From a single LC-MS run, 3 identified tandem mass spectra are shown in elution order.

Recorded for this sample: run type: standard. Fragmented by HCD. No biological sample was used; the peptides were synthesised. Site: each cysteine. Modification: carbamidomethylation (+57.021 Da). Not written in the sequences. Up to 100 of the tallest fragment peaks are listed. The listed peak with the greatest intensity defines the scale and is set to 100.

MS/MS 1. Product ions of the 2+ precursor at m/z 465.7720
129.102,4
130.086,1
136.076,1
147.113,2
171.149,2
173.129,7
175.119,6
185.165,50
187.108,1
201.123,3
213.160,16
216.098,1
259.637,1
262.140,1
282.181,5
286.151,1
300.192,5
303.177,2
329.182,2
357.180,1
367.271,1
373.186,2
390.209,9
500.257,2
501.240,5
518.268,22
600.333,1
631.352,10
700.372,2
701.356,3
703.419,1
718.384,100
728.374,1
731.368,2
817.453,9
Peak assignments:
175.119: y1+
303.177: y2+
390.209: y3+
518.268: y4+
259.637: y4++
631.352: y5+
718.384: y6+
817.453: y7+
213.160: b2+
300.192: b3+
286.151: y2-NH3+
373.186: y3-NH3+
500.257: y4-H2O+
501.240: y4-NH3+
700.372: y6-H2O+
701.356: y6-NH3+
282.181: b3-H2O+
185.165: a2+
173.129: internal-SI-CO
187.108: internal-VS
201.123: internal-SI
216.098: internal-QS
329.182: internal-SIQ
Rank 1: LVSIQSQR (0.99)

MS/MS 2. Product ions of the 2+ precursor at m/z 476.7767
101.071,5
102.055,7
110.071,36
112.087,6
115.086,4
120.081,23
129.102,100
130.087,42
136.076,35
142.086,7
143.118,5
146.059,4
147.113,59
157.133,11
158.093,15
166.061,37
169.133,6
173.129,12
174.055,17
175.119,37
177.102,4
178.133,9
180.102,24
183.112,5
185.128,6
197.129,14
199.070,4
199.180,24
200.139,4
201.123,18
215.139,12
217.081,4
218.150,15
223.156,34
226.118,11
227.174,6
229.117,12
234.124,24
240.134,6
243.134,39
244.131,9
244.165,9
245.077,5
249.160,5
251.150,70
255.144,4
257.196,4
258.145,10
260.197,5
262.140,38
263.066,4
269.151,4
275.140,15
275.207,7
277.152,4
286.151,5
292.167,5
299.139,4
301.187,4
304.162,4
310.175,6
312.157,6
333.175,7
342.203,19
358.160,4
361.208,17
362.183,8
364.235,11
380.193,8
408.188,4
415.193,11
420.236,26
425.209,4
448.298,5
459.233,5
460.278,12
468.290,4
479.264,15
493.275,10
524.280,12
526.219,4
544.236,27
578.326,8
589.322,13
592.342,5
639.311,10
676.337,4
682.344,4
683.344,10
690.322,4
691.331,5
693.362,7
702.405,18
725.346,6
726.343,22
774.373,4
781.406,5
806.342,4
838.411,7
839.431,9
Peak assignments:
147.113: y1+
262.140: y2+
361.208: y3+
460.278: y4+
589.322: y5+
702.405: y6+
420.236: y7++
251.150: b2+
364.235: b3+
493.275: b4+
592.342: b5+
129.102: y1-H2O+
130.087: y1-NH3+
244.131: y2-H2O+
223.156: a2+
342.203: internal-IEV
362.183: internal-HIE-H2O
380.193: internal-HIE
479.264: internal-HIEV
102.055: imm E
110.071: imm H
Rank 1: IHIEVVDK (0.99)

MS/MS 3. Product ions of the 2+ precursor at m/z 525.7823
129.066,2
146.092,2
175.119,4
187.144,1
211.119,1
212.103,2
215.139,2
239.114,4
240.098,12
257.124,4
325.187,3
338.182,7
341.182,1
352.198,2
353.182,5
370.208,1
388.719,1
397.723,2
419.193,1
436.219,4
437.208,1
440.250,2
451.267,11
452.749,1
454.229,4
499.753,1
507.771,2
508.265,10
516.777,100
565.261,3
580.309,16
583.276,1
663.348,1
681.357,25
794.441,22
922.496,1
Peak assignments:
175.119: y1+
338.182: y2+
451.267: y3+
580.309: y4+
681.357: y5+
341.182: y5++
794.441: y6+
397.723: y6++
922.496: y7+
257.124: b2+
370.208: b3+
663.348: y5-H2O+
388.719: y6-H2O++
452.749: y7-H2O++
239.114: b2-H2O+
240.098: b2-NH3+
352.198: b3-H2O+
353.182: b3-NH3+
454.229: b4-NH3+
583.276: b5-NH3+
516.777: p-H2O++
187.144: internal-LT-CO
215.139: internal-LT
Rank 1: QQLTELYR (0.99)